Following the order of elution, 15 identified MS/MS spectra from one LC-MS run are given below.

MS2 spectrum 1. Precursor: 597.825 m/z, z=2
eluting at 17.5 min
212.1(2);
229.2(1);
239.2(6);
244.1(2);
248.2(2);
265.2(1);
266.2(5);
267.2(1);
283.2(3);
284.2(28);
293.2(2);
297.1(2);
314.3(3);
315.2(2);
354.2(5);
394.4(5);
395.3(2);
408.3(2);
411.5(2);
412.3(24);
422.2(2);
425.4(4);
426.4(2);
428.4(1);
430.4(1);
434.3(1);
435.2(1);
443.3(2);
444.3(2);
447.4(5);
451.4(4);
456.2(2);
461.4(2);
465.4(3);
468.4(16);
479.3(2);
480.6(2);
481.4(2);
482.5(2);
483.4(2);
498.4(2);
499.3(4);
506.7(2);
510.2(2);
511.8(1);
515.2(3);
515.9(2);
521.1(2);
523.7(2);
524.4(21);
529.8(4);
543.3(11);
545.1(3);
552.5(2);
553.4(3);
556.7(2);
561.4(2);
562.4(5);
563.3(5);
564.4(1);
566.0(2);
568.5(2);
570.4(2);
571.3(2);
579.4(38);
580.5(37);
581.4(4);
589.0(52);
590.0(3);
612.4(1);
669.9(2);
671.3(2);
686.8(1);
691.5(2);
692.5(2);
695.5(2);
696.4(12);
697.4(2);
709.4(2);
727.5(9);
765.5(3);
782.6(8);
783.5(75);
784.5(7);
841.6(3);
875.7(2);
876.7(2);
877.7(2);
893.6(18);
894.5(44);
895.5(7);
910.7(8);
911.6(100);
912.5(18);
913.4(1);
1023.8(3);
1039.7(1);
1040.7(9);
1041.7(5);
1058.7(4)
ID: FK(+8.01)QSVENAQK(+8.01), high, 99%
Peak annotations:
283.2: y2
284.2: b2
354.2: y3
394.4: b3-H2O
412.3: b3
451.4: y4-NH3
468.4: y4
499.3: b4
524.4: y9^2+
570.4: a5
579.4: y5-H2O
589.0: precursor-H2O^2+
696.4: y6
697.4: y6 iso1
709.4: b6-H2O
727.5: b6
765.5: y7-H2O
783.5: y7
784.5: y7 iso1
841.6: b7
893.6: y8-H2O
894.5: b8-H2O or y8-NH3
911.6: y8
912.5: b8
913.4: b8 iso1
1040.7: b9
1041.7: b9 iso1

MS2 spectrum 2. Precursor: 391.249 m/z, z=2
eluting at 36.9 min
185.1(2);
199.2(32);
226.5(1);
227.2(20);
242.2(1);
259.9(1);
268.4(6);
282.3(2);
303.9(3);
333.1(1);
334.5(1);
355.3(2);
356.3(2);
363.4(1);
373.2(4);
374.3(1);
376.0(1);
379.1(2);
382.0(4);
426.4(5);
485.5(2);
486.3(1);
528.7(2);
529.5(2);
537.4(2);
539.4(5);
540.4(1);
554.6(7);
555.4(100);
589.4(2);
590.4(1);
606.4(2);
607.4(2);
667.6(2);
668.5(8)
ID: LIEAVTK(+8.01), high, 98%
Peak annotations:
199.2: a2
227.2: b2
355.3: y3
356.3: b3
426.4: y4
537.4: y5-H2O
555.4: y5
668.5: y6

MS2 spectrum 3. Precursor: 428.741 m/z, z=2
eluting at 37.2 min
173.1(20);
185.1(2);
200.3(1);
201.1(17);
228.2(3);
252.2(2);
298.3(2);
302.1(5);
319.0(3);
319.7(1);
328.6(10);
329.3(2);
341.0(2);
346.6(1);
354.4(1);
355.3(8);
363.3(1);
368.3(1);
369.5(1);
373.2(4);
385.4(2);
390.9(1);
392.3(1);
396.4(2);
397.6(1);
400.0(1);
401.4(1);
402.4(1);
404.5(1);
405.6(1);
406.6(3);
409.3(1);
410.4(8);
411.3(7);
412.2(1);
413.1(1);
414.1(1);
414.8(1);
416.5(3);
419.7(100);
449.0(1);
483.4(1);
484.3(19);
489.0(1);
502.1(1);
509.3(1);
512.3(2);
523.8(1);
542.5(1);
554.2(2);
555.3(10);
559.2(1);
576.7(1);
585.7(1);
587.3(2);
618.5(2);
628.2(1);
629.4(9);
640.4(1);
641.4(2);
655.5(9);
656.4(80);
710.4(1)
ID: SITAGELR(+10.01), high, 99%
Peak annotations:
173.1: a2
185.1: y1
201.1: b2
298.3: y2
302.1: b3
328.6: y6^2+
355.3: b4-H2O
373.2: b4
419.7: precursor-H2O^2+
484.3: y4
555.3: y5
656.4: y6

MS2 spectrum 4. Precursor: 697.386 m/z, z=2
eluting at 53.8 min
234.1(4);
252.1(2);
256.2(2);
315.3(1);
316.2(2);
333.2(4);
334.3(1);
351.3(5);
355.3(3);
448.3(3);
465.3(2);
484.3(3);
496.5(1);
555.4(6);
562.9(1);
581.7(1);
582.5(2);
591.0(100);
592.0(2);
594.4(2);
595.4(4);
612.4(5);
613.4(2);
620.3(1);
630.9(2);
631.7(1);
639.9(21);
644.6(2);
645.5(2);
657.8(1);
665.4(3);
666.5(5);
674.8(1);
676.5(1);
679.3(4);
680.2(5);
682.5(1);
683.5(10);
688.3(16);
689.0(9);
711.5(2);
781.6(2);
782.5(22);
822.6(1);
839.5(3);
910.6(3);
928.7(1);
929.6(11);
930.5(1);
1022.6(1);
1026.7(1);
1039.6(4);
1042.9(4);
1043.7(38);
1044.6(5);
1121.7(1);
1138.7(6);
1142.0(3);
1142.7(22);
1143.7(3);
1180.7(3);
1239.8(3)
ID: DK(+8.01)VNFVQAEVTK(+8.01), high, 99%
Peak annotations:
234.1: b2-H2O
256.2: y2
351.3: b3
355.3: y3
448.3: b4-NH3
484.3: y4
555.4: y5
595.4: b5-NH3
612.4: b5
613.4: b5 iso1
639.9: y11^2+
665.4: y6-H2O
666.5: y6-NH3
683.5: y6
688.3: precursor-H2O^2+
711.5: b6
782.5: y7
839.5: b7
910.6: b8
929.6: y8
930.5: y8 iso1
1039.6: b9
1043.7: y9
1044.6: y9 iso1
1138.7: b10
1142.7: y10
1143.7: y10 iso1
1239.8: b11

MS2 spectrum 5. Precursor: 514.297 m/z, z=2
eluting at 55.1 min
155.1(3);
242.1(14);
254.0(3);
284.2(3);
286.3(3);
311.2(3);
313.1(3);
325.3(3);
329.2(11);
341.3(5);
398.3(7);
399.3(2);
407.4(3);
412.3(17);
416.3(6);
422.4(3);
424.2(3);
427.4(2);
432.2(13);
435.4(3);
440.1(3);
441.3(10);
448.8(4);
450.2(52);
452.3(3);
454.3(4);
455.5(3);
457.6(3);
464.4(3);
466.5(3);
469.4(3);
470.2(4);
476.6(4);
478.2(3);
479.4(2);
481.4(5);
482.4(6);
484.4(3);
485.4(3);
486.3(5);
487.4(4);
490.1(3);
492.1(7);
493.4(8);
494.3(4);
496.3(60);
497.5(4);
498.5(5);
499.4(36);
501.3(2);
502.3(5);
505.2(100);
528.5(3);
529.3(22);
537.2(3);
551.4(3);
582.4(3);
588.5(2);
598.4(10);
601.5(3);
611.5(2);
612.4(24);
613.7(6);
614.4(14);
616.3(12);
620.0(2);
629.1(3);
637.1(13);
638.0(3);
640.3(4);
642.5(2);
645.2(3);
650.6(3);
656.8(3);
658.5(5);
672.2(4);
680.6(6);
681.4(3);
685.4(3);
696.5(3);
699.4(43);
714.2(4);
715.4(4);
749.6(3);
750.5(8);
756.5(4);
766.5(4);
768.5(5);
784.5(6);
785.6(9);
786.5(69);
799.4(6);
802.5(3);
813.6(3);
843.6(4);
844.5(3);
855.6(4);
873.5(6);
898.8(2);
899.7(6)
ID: GALSSLSSVAK(+8.01), high, 99%
Peak annotations:
155.1: y1
242.1: b3
311.2: b4-H2O
325.3: y3
329.2: b4
398.3: b5-H2O
399.3: b5-H2O iso1
412.3: y4
416.3: b5
441.3: y9-H2O^2+
450.2: y9^2+
499.4: y5
505.2: precursor-H2O^2+
529.3: b6
598.4: b7-H2O
612.4: y6
616.3: b7
685.4: b8-H2O
699.4: y7
784.5: b9-H2O
786.5: y8
802.5: b9
855.6: b10-H2O
873.5: b10
899.7: y9

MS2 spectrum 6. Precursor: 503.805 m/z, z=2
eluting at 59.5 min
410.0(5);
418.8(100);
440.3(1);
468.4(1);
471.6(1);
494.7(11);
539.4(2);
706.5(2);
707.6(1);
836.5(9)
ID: GIPTVVGVEK(+8.01), fairly high, 85%
Peak annotations:
410.0: y8-H2O^2+
418.8: y8^2+
468.4: b5
494.7: precursor-H2O^2+
836.5: y8

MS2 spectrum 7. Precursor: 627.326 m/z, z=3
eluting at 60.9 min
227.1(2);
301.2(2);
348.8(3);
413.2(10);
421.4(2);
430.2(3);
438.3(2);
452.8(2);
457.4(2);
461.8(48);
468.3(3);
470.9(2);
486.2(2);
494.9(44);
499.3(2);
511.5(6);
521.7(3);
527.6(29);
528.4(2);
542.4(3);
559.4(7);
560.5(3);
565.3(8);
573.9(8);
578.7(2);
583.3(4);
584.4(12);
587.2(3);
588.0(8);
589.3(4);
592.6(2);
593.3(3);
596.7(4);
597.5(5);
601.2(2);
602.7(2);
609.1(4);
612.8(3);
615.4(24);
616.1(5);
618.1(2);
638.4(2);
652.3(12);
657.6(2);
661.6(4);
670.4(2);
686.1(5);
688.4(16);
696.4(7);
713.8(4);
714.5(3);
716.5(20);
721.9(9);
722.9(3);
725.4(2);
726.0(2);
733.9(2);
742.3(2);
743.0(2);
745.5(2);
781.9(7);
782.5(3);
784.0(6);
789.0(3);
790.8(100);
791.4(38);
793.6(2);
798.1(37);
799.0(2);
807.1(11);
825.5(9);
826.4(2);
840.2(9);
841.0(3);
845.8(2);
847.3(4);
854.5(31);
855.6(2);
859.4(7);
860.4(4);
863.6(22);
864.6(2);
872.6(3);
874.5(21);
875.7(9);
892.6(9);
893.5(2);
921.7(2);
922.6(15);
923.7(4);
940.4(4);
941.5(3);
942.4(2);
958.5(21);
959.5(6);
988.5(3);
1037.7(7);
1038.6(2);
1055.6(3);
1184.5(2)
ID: EGLPLR(+10.01)SEYHEQYLK(+8.01), high, 99%
Peak annotations:
413.2: y6^2+ or y3-H2O
494.9: y7^2+
542.4: y4-NH3
584.4: y14^3+
588.0: b10-H2O^2+
652.3: b11-H2O^2+
661.6: b11^2+
686.1: y10^2+
688.4: y5
716.5: b12-H2O^2+
790.8: y12^2+
798.1: b13-H2O^2+
807.1: b13^2+
825.5: y6
826.4: y6 iso1
854.5: b14-H2O^2+
863.6: b14^2+
874.5: b8-H2O
875.7: b8-H2O iso1
892.6: b8
893.5: b8 iso1
988.5: y7
1055.6: b9

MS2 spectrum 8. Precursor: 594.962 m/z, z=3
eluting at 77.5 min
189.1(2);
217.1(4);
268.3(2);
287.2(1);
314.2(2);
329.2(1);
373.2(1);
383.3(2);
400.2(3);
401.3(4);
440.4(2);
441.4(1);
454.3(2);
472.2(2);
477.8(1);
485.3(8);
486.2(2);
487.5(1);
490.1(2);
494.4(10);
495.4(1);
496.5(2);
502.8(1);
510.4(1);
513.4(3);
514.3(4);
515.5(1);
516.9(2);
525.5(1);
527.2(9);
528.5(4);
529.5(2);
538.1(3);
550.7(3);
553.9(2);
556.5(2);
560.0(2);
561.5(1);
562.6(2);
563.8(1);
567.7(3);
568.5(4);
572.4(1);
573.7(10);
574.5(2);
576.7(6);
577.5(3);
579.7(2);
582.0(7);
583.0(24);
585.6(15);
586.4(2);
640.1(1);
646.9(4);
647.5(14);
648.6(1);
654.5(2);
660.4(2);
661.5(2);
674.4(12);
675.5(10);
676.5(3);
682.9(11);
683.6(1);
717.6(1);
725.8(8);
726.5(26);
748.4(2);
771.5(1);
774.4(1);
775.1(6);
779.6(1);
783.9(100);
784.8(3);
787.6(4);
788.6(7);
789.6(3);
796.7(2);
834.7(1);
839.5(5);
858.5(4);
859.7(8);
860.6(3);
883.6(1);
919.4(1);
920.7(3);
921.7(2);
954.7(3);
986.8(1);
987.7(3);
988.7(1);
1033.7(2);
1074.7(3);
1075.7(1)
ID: DTDSALQENEELFK(+8.01)K(+8.01), high, 99%
Peak annotations:
217.1: b2
527.2: y8^2+
647.5: y10^2+
682.9: y11^2+
726.5: y12^2+
783.9: y13^2+

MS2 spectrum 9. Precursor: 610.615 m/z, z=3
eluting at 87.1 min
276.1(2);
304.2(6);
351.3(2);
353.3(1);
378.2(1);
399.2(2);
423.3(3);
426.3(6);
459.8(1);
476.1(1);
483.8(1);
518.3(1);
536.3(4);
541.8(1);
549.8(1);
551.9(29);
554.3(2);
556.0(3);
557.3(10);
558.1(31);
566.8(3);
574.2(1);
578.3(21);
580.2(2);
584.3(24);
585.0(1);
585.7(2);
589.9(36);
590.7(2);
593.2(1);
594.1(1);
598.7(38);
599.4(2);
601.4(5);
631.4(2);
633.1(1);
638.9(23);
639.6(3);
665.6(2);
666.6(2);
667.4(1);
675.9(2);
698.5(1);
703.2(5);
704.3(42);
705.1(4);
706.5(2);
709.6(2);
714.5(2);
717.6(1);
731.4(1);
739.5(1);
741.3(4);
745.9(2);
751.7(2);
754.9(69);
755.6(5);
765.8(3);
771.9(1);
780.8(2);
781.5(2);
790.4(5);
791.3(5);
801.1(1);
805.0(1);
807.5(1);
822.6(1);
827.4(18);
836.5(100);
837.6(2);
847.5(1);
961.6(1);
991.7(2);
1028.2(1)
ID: GTYTMYFDHYAEVPK(+8.01), high, 99%
Peak annotations:
304.2: b3-H2O
423.3: b4
536.3: b5-H2O
557.3: y9^2+
638.9: y10^2+
704.3: y11^2+
714.5: y6
754.9: y12^2+
827.4: y13-H2O^2+
836.5: y13^2+

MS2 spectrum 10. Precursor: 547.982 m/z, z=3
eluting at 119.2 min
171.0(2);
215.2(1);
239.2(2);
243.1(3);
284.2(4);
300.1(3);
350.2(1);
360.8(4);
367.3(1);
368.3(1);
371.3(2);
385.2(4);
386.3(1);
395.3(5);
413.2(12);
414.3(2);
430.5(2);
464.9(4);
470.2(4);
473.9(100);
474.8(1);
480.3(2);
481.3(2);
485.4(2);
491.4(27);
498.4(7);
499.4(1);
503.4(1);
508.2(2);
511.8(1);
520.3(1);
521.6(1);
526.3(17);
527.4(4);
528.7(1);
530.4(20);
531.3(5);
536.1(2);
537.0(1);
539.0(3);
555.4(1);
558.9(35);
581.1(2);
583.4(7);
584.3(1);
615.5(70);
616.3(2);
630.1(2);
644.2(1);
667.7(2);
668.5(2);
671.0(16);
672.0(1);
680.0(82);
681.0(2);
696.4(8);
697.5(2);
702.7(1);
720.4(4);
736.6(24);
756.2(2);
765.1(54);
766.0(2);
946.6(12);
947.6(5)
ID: LGIELGIPEHLVWR(+10.01), high, 99%
Peak annotations:
284.2: b3
360.8: y5^2+
385.2: a4
395.3: b4-H2O
413.2: b4
414.3: b4 iso1
464.9: y7-H2O^2+
470.2: y3
473.9: y7^2+
491.4: y12^3+
498.4: a5
508.2: b5-H2O
526.3: b5
527.4: b5 iso1
530.4: y8^2+ or b10^2+
558.9: y9^2+
615.5: y10^2+
671.0: y11-H2O^2+
680.0: y11^2+
696.4: b7
697.5: b7 iso1
720.4: y5
736.6: y12^2+
765.1: y13^2+
946.6: y7
947.6: y7 iso1

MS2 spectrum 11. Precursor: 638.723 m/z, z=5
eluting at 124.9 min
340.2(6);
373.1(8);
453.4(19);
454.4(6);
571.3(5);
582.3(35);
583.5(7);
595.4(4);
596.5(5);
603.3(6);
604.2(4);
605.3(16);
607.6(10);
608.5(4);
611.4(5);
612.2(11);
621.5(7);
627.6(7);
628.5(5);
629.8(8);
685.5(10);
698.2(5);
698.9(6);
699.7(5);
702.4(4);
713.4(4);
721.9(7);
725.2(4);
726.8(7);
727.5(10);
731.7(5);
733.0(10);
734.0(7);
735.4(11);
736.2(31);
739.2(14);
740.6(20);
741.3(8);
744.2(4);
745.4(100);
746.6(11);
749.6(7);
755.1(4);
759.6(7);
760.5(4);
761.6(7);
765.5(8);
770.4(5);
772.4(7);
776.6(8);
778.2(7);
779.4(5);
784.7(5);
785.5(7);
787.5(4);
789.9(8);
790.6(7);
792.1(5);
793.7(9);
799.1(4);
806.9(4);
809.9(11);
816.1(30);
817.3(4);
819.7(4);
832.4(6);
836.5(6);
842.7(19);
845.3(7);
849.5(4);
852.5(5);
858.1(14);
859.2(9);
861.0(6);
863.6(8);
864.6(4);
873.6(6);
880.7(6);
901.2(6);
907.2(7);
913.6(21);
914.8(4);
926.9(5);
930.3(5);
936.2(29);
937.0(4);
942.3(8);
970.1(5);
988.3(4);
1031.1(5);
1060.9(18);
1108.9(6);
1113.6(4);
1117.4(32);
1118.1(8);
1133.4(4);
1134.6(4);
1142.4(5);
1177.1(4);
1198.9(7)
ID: IVATSFDEIFDGK(+8.01)DHK(+8.01)FDYSLYELANK(+8.01), high, 99%
Peak annotations:
340.2: y3
453.4: y4
454.4: y4 iso1
582.3: y5
583.5: y5 iso1
607.6: b16^3+
612.2: y10^2+
727.5: y6-H2O
745.4: y6
816.1: b21^3+
842.7: b15^2+
936.2: y23^3+

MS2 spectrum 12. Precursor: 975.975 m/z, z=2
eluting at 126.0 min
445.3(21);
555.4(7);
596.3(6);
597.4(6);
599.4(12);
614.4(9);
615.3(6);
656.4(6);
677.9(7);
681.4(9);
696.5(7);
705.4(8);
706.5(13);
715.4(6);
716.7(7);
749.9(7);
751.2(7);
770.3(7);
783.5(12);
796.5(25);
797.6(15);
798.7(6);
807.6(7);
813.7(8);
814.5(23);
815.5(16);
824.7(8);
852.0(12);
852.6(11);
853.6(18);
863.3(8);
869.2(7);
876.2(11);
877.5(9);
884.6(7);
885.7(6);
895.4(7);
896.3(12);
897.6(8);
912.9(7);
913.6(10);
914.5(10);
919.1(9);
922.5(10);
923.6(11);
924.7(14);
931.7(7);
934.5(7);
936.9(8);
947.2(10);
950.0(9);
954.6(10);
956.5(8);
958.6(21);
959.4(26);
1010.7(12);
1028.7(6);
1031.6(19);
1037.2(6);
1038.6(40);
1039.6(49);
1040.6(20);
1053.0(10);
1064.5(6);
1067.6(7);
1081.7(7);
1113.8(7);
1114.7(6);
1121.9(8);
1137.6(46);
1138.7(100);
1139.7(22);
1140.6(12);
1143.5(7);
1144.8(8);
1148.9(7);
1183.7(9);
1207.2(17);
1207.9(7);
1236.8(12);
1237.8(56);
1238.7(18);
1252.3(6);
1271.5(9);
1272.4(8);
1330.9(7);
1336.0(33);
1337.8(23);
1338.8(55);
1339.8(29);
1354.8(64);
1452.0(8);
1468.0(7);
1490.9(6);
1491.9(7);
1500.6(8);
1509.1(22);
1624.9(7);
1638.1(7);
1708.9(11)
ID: AQEN(+0.98)GLTVVDAFNFEAPK, fairly high, 85%
Peak annotations:
596.3: b6-H2O
614.4: b6
705.4: y6
715.4: b7
796.5: b8-H2O
814.5: b8
852.6: y7
913.6: b9
923.6: y8
1010.7: b10-H2O
1028.7: b10
1038.6: y9
1081.7: b11-H2O
1137.6: y10
1236.8: y11
1337.8: y12

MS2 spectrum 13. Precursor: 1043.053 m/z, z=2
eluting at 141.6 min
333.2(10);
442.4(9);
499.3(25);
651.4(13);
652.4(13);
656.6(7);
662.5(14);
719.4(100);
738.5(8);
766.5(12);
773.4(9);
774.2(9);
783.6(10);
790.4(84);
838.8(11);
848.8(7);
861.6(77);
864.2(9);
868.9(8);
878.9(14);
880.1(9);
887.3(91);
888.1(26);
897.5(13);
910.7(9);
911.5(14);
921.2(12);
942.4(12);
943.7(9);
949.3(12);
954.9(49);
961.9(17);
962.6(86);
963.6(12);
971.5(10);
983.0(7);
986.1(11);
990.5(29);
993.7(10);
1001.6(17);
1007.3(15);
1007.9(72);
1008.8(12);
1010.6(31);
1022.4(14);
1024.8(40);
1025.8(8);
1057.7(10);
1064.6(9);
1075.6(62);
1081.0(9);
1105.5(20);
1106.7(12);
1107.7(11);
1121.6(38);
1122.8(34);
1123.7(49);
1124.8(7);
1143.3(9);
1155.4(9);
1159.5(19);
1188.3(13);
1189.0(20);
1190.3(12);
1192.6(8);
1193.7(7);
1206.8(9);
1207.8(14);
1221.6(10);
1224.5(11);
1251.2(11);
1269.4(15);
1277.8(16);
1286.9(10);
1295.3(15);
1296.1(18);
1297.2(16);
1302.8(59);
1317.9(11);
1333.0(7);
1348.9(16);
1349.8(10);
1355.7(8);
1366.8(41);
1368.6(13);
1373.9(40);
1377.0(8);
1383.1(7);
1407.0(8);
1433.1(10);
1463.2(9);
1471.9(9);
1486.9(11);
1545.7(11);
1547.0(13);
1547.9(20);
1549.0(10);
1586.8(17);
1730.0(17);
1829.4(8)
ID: NAAVGDALANILTAAGYNVTR(+10.01), high, 99%
Peak annotations:
499.3: y4
662.5: y5
719.4: y6
766.5: b9-NH3
773.4: y7-NH3
783.6: b9
790.4: y7
861.6: y8
897.5: b10
962.6: y9
963.6: y9 iso1
986.1: y20^2+
1010.6: b11
1075.6: y10
1123.7: b12
1124.8: b12 iso1
1206.8: b13-H2O
1277.8: b14-H2O
1302.8: y12
1348.9: b15-H2O
1366.8: b15
1373.9: y13
1407.0: b16-NH3
1486.9: y14
1586.8: b17
1730.0: y17

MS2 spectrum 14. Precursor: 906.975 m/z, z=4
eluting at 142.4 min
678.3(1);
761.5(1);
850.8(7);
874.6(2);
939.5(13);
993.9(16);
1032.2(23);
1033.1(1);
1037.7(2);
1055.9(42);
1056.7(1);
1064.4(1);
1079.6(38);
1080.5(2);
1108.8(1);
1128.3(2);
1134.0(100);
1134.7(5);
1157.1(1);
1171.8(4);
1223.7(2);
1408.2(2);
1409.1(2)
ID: ILYAADYPYIEPEK(+8.01)LGVFLDELGLTDEEK(+8.01)EK(+8.01), fairly high, 90%
Peak annotations:
939.5: y24^3+
993.9: y25^3+
1032.2: y26^3+
1055.9: y27^3+
1079.6: y28^3+
1134.0: y29^3+

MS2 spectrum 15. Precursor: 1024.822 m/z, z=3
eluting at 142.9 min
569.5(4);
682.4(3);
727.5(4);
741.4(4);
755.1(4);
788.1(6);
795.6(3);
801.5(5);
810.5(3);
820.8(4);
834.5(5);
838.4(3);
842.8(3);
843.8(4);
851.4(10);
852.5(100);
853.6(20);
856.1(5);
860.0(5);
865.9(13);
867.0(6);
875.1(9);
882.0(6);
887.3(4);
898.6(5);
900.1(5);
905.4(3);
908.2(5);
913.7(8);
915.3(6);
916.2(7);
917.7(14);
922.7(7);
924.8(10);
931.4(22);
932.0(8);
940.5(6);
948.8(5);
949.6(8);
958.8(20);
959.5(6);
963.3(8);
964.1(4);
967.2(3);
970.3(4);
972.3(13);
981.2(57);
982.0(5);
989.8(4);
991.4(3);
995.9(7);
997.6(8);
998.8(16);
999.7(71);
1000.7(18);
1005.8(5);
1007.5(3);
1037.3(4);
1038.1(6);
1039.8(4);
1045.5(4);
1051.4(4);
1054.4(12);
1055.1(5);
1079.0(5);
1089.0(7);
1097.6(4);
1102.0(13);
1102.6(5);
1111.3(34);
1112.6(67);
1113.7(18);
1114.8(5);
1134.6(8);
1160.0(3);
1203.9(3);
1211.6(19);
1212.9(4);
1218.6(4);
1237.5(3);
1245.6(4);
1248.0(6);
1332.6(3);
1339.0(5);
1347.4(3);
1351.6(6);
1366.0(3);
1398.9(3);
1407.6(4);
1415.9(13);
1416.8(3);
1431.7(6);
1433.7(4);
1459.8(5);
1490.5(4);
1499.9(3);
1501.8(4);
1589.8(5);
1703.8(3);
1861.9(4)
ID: IEESDM(+15.99)YLHPDLDTWVIFPWTAGQGK(+8.01), high, 99%
Peak annotations:
834.5: y8-H2O
838.4: b14^2+
852.5: y8
853.6: y8 iso1
931.4: b15^2+
972.3: b16-H2O^2+
981.2: b16^2+
997.6: b8
999.7: y9
1000.7: y9 iso1
1102.0: b18-H2O^2+
1111.3: b18^2+
1112.6: y10
1113.7: y10 iso1
1134.6: b9
1211.6: y11
1415.9: y24^2+
1861.9: b15

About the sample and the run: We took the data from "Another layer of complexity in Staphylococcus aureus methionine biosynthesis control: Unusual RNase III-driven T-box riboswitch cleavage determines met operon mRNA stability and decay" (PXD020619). The sample comes from Staphylococcus aureus subsp. aureus str. Newman. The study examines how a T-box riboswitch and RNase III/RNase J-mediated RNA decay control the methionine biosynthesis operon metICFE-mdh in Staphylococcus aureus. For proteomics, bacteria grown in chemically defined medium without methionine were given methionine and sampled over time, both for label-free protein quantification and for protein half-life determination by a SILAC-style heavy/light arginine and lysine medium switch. Cleaved with trypsin. Spectra were acquired by CID fragmentation. Fragment tolerance: 0.5 m/z.